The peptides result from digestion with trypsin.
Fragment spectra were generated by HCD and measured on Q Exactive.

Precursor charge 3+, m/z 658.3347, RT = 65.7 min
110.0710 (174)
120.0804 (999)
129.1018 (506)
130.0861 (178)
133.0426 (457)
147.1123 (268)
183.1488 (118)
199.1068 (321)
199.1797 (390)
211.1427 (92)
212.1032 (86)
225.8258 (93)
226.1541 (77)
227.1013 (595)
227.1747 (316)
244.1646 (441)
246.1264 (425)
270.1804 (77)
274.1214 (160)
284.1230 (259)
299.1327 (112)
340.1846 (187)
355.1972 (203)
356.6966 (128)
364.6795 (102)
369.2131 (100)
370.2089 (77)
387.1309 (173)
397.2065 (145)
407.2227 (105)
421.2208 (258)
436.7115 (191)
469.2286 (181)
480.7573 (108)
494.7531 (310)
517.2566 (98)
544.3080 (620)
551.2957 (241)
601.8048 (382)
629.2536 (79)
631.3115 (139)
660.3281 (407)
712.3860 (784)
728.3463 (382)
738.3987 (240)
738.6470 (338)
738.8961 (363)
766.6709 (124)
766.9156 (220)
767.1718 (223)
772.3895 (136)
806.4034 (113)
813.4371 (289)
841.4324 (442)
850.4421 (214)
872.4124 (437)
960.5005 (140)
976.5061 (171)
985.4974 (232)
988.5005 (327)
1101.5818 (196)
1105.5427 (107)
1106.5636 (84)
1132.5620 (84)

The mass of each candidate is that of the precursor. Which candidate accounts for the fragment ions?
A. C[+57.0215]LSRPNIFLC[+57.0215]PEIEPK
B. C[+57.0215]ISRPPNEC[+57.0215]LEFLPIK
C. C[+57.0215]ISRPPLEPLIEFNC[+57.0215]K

Chosen: A (C[+57.0215]LSRPNIFLC[+57.0215]PEIEPK).

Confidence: 0.99
Peak labels: 120.0804 immonium F, 129.1018 y1-18, 130.0861 y1-17, 133.0426 a1, 147.1123 y1, 199.1068 internal-PE-28, 212.1032 internal-PN, 226.1541 y2-18, 227.1013 internal-PE, 244.1646 y2, 246.1264 a2, 274.1214 b2, 340.1846 internal-PEI, 355.1972 y3-18, 356.6966 y6^2, 364.6795 b6^2, 387.1309 internal-C[+57.0215]PE, 421.2208 b7^2, 436.7115 y7^2, 469.2286 internal-PEIE, 494.7531 b8^2, 517.2566 b4, 551.2957 b9^2, 631.3115 b10^2, 712.3860 y6, 728.3463 b6, 813.4371 a7, 841.4324 b7, 850.4421 y14^2, 872.4124 y7, 960.5005 a8, 985.4974 y8, 988.5005 b8, 1101.5818 b9, 1132.5620 y9